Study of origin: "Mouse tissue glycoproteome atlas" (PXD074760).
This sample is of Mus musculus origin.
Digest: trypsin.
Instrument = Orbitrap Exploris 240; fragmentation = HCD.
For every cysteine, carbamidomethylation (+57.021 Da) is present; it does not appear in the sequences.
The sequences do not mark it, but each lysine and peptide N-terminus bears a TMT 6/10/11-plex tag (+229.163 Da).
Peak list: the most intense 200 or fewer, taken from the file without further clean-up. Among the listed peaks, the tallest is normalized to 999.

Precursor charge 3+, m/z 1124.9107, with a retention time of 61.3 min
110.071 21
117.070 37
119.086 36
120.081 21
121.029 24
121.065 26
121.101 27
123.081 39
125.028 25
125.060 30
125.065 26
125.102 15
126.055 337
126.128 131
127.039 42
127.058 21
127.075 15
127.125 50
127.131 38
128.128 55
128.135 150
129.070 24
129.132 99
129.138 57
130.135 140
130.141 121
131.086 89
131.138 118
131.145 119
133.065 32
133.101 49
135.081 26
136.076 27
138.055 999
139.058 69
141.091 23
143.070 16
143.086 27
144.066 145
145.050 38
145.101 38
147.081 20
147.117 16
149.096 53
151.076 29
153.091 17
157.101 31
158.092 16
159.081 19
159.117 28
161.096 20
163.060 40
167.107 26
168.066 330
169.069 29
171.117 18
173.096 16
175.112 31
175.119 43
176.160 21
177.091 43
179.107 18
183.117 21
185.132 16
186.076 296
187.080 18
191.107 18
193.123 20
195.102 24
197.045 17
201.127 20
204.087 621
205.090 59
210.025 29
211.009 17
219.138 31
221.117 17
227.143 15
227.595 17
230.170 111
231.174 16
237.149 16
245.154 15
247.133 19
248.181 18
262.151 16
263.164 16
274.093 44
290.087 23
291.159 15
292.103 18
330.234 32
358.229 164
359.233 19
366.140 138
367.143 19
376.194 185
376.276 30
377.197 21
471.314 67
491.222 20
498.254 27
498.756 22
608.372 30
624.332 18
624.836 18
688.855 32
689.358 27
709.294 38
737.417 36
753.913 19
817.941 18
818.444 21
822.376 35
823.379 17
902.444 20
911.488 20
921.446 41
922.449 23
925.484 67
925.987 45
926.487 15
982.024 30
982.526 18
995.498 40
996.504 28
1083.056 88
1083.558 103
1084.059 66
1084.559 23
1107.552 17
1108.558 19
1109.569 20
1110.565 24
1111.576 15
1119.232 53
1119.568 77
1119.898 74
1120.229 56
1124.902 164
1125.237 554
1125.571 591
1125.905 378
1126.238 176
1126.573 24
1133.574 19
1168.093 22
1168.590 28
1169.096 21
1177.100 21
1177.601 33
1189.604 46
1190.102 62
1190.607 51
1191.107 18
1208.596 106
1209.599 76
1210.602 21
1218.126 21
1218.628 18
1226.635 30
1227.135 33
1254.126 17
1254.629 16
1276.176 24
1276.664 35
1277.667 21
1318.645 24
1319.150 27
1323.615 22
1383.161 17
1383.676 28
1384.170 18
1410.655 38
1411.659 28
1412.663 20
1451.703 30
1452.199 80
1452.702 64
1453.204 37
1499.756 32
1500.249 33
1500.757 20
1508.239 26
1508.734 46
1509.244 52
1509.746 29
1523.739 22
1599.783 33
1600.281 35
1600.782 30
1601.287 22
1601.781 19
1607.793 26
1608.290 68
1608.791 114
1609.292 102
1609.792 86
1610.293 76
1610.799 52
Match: QIHEEEIRELQSQISDTSVVLSMDNSR
Estimated confidence: confident, 99%
Mods: only the fixed ones; Elemental formula: C137[13C]4H235N40[15N]O52S; Calculated monoisotopic mass: 3371.6830 Da; Error: +8.1 ppm; Intensity explained: 52%; Protein: Keratin, type II cytoskeletal 8 (Krt8, P11679); Protein's organism: Mus musculus; Order taken from the database: I7-L10, S12-Q13, S22-M23
Annotated peaks: 175.119 = y1, 262.151 = y2, 376.194 = y3, 491.222 = y4, 709.294 = y6, 822.376 = y7, 921.446 = y8, 1107.552 = y10, 1208.596 = y11, 1323.615 = y12, 1410.655 = y13, 1523.739 = y14, 1189.604 = y21^2, 1254.126 = y22^2, 1318.645 = y23^2, 1383.161 = y24^2, 922.449 = y24^3, 1451.703 = y25^2, 1508.239 = y26^2, 358.229 = b1, 471.314 = b2, 608.372 = b3, 737.417 = b4, 995.498 = b6, 498.254 = b6^2, 753.913 = b10^2, 817.941 = b11^2, 925.484 = b13^2, 982.024 = b14^2, 1083.056 = b16^2, 1133.574 = b17^2, 1177.100 = b18^2, 1226.635 = b19^2, 1276.176 = b20^2, 1599.783 = b26^2, 158.092 = y1-17, 624.332 = b8-17^2, 688.855 = b9-17^2, 1168.093 = b18-18^2, 1218.126 = b19-17^2, 330.234 = a1, 1119.232 = prec-17^3, 1124.902 = prec^3, 110.071 = immonium H, 230.170 = tag ion, 126.128 = tag reporter, 127.125 = tag reporter, 127.131 = tag reporter, 128.128 = tag reporter, 128.135 = tag reporter, 129.132 = tag reporter, 129.138 = tag reporter, 130.135 = tag reporter, 130.141 = tag reporter, 131.138 = tag reporter, 131.145 = tag reporter, 231.174 = tag ion isotope, 359.233 = b1 isotope, 377.197 = y3 isotope, 498.756 = b6^2 isotope, 624.836 = b8-17^2 isotope, 689.358 = b9-17^2 isotope, 818.444 = b11^2 isotope, 823.379 = y7 isotope, 925.987 = b13^2 isotope, 926.487 = b13^2 2nd isotope, 982.526 = b14^2 isotope, 996.504 = b6 isotope, 1083.558 = b16^2 isotope, 1084.059 = b16^2 2nd isotope, 1084.559 = b16^2 3rd isotope, 1108.558 = y10 isotope, 1109.569 = y10 2nd isotope, 1110.565 = y10 3rd isotope, 1119.568 = prec-17^3 isotope, 1119.898 = prec-17^3 2nd isotope, 1120.229 = prec-17^3 3rd isotope, 1125.237 = prec^3 isotope, 1125.571 = prec^3 2nd isotope, 1125.905 = prec^3 3rd isotope, 1168.590 = b18-18^2 isotope, 1169.096 = b18-18^2 2nd isotope, 1177.601 = b18^2 isotope, 1190.102 = y21^2 isotope, 1190.607 = y21^2 2nd isotope, 1191.107 = y21^2 3rd isotope, 1209.599 = y11 isotope, 1210.602 = y11 2nd isotope, 1218.628 = b19-17^2 isotope, 1227.135 = b19^2 isotope, 1254.629 = y22^2 isotope, 1319.150 = y23^2 isotope, 1411.659 = y13 isotope, 1412.663 = y13 2nd isotope, 1452.199 = y25^2 isotope, 1452.702 = y25^2 2nd isotope, 1453.204 = y25^2 3rd isotope, 1508.734 = y26^2 isotope, 1509.244 = y26^2 2nd isotope, 1509.746 = y26^2 3rd isotope, 1600.281 = b26^2 isotope, 1600.782 = b26^2 2nd isotope, 1601.287 = b26^2 3rd isotope